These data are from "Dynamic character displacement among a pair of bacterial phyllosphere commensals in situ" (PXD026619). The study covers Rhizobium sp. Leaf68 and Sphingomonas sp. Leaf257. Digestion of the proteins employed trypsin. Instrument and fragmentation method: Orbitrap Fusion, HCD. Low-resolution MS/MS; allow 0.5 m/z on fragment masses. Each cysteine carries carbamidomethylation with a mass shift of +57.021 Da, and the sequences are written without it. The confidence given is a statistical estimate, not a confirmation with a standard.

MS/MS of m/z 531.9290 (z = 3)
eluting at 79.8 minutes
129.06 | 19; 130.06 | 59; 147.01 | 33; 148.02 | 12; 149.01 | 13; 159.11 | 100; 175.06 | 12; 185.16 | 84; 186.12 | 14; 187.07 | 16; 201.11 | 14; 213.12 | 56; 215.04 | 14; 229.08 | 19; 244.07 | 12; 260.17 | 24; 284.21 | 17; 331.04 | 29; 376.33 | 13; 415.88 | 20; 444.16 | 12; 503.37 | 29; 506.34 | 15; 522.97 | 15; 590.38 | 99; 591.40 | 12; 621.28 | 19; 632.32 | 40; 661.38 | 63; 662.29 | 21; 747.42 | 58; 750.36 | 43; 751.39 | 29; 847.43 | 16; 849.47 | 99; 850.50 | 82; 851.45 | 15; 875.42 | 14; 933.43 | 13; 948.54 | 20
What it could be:
1. KGSMEVDWASGWIK, 99%
Modified residues: none
Elemental formula: C72H108N18O21S
Monoisotopic mass: 1592.7657 Da
Mass error: -0.3 ppm
Intensity explained: 41%
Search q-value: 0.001
Order not shown by the fragments: K1-V6, G11-W12
Matched peaks: {"129.06": "y1-H2O", "147.01": "y1", "159.11": "imm. W", "260.17": "y2", "503.37": "y4", "590.38": "y5", "591.40": "y5 isotope", "632.32": "b6", "661.38": "y6", "662.29": "y6 isotope", "747.42": "b7", "847.43": "y7", "933.43": "b8"}